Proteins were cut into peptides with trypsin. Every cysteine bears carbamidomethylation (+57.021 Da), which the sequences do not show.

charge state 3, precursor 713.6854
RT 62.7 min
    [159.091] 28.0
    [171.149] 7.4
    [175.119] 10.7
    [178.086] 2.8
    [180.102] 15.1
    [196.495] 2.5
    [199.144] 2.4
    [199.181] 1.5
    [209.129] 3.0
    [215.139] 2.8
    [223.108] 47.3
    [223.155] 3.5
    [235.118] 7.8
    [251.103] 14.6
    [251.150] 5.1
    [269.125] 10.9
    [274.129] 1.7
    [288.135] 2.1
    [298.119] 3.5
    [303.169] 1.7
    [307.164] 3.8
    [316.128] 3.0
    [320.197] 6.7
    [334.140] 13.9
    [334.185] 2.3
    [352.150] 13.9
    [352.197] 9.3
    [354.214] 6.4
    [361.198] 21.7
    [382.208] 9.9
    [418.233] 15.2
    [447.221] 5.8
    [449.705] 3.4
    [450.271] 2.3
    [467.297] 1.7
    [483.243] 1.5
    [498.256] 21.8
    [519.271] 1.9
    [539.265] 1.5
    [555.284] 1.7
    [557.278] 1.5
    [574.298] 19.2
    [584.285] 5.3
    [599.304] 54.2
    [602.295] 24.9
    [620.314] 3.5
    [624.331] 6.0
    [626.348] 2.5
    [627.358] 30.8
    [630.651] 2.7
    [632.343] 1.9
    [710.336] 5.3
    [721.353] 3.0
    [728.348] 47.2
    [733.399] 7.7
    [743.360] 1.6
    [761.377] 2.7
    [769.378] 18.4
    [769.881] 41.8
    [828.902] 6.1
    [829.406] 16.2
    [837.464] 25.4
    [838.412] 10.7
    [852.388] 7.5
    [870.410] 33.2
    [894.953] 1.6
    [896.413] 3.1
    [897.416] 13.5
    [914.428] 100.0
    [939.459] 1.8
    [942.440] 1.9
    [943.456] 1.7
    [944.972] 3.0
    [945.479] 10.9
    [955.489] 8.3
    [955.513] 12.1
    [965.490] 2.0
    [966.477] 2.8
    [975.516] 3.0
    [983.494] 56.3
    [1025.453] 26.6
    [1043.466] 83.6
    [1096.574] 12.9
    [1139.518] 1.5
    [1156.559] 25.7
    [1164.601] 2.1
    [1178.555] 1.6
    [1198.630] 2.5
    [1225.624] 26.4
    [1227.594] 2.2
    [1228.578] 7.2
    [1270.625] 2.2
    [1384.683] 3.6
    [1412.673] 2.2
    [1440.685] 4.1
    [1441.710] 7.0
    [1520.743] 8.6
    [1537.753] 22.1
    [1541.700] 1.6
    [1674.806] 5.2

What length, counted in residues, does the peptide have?
Length: 17 residues.

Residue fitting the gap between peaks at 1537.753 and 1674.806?
The separation is 137.053, consistent with histidine (H) at residue mass 137.059.

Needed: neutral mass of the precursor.
The calculation (m/z − 1.00728) × 3 returns 2138.034 Da.

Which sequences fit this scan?
SYTLHPGNLLEWETHWR, firm, 99%

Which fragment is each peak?
914.43	y6
1043.47	y7
983.49	b9
599.30	y4
223.11	a2
728.35	y5
870.41	b8
159.09	W immonium
1025.45	y7-18
1225.62	b11
1156.56	y8
602.30	b5
1537.75	y12
498.26	y3
361.20	y2
574.30	a5
769.38	y12^2
829.41	y13-17^2
251.10	b2
334.14	b3-18
352.15	b3
1096.57	b10
269.13	int(PGN)
175.12	y1
382.21	int(PGNL)
352.20	int(TLH)
1520.74	y12-17
235.12	int(HP)
852.39	b8-18
828.90	y13-18^2
624.33	int(PGNLLE)
447.22	b4-18
710.34	y5-18
584.29	b5-18
1674.81	y13
251.15	int(LH)
1440.69	y11
298.12	int(EW-18)
223.16	int(LH-28)
896.41	y6-18
316.13	int(EW)
944.97	y15^2
966.48	b9-17
215.14	int(TL)
334.19	int(TLH-18)
288.14	int(EW-28)
965.49	b9-18
483.24	b9-18^2
1139.52	y8-17